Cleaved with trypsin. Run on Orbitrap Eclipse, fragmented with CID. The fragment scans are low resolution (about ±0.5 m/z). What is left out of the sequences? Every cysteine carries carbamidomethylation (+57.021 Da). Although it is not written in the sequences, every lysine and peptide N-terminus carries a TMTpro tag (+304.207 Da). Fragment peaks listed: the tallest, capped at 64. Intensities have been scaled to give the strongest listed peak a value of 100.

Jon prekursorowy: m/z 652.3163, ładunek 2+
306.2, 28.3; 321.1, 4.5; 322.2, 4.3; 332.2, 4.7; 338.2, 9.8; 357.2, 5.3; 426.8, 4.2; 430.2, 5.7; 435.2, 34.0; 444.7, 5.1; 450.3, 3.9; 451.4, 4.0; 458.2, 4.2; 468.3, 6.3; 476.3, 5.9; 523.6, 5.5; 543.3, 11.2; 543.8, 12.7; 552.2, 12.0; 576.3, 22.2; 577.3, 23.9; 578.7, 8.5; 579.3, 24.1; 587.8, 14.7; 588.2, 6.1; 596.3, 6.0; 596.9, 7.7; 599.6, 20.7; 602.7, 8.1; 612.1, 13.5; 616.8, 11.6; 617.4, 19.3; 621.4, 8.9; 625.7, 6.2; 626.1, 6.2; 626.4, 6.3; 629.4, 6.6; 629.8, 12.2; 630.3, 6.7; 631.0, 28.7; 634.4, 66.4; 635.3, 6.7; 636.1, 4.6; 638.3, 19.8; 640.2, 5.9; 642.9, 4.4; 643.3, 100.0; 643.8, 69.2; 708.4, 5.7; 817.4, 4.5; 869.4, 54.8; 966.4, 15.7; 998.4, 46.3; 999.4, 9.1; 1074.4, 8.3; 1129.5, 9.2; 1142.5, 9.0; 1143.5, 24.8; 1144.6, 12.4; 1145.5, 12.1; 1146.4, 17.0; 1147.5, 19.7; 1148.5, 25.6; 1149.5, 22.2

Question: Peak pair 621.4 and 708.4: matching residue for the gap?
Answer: The step is 87.0; serine (S) has residue mass 87.0 and matches it.

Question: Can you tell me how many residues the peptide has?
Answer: A total of 8 residues.

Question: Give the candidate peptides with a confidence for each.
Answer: {"YQSADEMR": "99%"}

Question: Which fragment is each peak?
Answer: 643.3 precursor-H2O++, 869.4 b5, 998.4 b6, 435.2 y3, 306.2 y2, 579.3 b2-NH3, 1129.5 b7, 999.4 b6 isotope, 621.4 y5, 468.3 b1, 596.3 b2, 708.4 y6

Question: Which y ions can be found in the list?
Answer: y2, y3, y5 and y6.